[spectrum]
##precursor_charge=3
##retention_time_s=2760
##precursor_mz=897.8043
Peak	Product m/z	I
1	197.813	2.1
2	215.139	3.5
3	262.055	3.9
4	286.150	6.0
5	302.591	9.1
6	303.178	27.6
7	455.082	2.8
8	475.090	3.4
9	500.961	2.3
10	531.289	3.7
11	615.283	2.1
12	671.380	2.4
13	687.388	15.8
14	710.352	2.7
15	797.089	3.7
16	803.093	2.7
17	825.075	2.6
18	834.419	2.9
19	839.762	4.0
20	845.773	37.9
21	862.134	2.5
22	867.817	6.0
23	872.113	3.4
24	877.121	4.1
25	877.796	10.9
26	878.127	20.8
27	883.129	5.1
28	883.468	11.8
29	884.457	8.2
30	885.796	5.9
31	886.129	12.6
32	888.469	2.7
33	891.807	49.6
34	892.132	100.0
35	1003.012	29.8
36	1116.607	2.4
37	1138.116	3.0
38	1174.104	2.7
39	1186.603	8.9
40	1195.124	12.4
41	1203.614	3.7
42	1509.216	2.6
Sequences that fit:
- REPTPERPVGPC[Carbamidomethyl]ITSVLDLRDQR (possible)
Ions assigned: 215.139 = int IT; 286.150 = b2; 303.178 = y2; 687.388 = y5; 710.352 = b6; 845.773 = y22+++; 891.807 = parent-H2O+++; 892.132 = parent-NH3+++; 1003.012 = b18++; 1186.603 = b21-NH3++; 1195.124 = b21++; 1203.614 = y21++

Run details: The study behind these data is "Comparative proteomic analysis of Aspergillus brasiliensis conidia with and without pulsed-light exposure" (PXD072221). Species: Aspergillus brasiliensis CBS 101740. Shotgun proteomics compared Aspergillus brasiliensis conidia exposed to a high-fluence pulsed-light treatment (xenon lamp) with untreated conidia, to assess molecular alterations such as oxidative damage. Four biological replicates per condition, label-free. Conditions of this sample: strain: CBS 101740; material: conidia; treatment: untreated control; dose: 0 J/cm2. Digestion protease: trypsin. Source instrument: Q Exactive HF.